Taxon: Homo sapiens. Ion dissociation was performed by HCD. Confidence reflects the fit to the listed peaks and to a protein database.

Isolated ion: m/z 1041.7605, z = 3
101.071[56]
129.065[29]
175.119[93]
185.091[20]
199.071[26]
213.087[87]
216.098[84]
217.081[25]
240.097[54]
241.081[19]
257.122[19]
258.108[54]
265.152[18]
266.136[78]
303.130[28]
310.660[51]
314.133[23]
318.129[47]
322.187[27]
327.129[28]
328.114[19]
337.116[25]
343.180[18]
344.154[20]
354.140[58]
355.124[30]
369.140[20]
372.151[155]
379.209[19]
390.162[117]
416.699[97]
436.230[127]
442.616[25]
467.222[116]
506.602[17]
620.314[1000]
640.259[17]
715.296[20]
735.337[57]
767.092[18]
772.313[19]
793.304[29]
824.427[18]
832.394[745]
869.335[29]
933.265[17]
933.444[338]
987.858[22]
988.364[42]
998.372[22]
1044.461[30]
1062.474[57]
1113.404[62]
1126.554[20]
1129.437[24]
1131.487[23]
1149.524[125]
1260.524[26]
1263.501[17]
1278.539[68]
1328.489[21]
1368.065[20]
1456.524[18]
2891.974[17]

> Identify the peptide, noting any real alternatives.
QSSSPGGGGGGGGGEEEDSQQESETPDPSGGFR
Confidence: 99%

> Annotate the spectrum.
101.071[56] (a1+)
129.065[29] (unassigned)
175.119[93] (y1+)
185.091[20] (int. SP)
199.071[26] (b2-NH3+)
213.087[87] (int. PD)
216.098[84] (b2+)
217.081[25] (int. ES)
240.097[54] (int. QE-H2O)
241.081[19] (unassigned)
257.122[19] (int. QQ)
258.108[54] (int. QE)
265.152[18] (unassigned)
266.136[78] (unassigned)
303.130[28] (b3+)
310.660[51] (y6++)
314.133[23] (int. TPD)
318.129[47] (int. SET)
322.187[27] (y2+)
327.129[28] (unassigned)
328.114[19] (unassigned)
337.116[25] (unassigned)
343.180[18] (unassigned)
344.154[20] (int. SQQ)
354.140[58] (unassigned)
355.124[30] (unassigned)
369.140[20] (unassigned)
372.151[155] (b4-H2O+)
379.209[19] (y3+)
390.162[117] (b4+)
416.699[97] (y8++)
436.230[127] (y4+)
442.616[25] (unassigned)
467.222[116] (y9++)
506.602[17] (unassigned)
620.314[1000] (y6+)
640.259[17] (b8-H2O+)
715.296[20] (b9+)
735.337[57] (y7+)
767.092[18] (unassigned)
772.313[19] (b10+)
793.304[29] (unassigned)
824.427[18] (unassigned)
832.394[745] (y8+)
869.335[29] (b12-NH3+)
933.265[17] (unassigned)
933.444[338] (y9+)
987.858[22] (unassigned)
988.364[42] (unassigned)
998.372[22] (unassigned)
1044.461[30] (y10-H2O+)
1062.474[57] (y10+)
1113.404[62] (unassigned)
1126.554[20] (unassigned)
1129.437[24] (b15+)
1131.487[23] (unassigned)
1149.524[125] (y11+)
1260.524[26] (unassigned)
1263.501[17] (unassigned)
1278.539[68] (unassigned)
1328.489[21] (unassigned)
1368.065[20] (unassigned)
1456.524[18] (unassigned)
2891.974[17] (unassigned)

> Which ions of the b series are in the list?
b2, b3, b4, b9, b10 and b15.

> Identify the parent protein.
Serine/threonine-protein kinase Nek9 (NEK9, Q8TD19), residues 747 to 779.